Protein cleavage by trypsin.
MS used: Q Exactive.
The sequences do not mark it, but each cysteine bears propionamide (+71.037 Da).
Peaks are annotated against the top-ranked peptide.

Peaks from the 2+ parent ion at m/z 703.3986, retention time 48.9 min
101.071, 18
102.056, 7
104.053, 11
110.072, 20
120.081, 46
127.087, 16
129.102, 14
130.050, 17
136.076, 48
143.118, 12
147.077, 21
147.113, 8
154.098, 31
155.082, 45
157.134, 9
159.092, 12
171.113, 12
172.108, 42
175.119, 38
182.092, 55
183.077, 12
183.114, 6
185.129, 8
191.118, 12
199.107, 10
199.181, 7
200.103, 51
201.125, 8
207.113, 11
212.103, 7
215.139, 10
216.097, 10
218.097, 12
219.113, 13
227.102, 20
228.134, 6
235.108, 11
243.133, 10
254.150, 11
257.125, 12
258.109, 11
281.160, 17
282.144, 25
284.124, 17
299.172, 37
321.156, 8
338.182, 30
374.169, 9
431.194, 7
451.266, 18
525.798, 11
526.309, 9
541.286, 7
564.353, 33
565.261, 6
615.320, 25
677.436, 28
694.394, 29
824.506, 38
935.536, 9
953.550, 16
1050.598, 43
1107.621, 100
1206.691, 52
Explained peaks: y1+ at 175.119; y2+ at 338.182; y3+ at 451.266; y4+ at 564.353; y5+ at 677.436; y6+ at 824.506; y7+ at 953.550; y8+ at 1050.598; y8++ at 525.798; y9+ at 1107.621; y10+ at 1206.691; b2+ at 200.103; b3+ at 299.172; y2-NH3+ at 321.156; y7-H2O+ at 935.536; b2-H2O+ at 182.092; b2-NH3+ at 183.077; b3-H2O+ at 281.160; b3-NH3+ at 282.144; b6-NH3+ at 565.261; a1+ at 101.071; a2+ at 172.108; precursor-H2O++ at 694.394; GP-CO internal at 127.087; AV-CO internal at 143.118; GP internal at 155.082; AV internal at 171.113; PE-CO internal at 199.107; PE internal at 227.102; AVG internal at 228.134; VGP internal at 254.150; GPE internal at 284.124; PEF internal at 374.169; GPEF internal at 431.194; immonium E at 102.056; immonium F at 120.081; immonium Y at 136.076
Call: QAVGPEFILIYR (secure)
Mods: none; Molecular formula: C67H104N16O17; Error: +4.3 ppm; Explained intensity: 75%; Backbone bonds with an ion: 10 of 11; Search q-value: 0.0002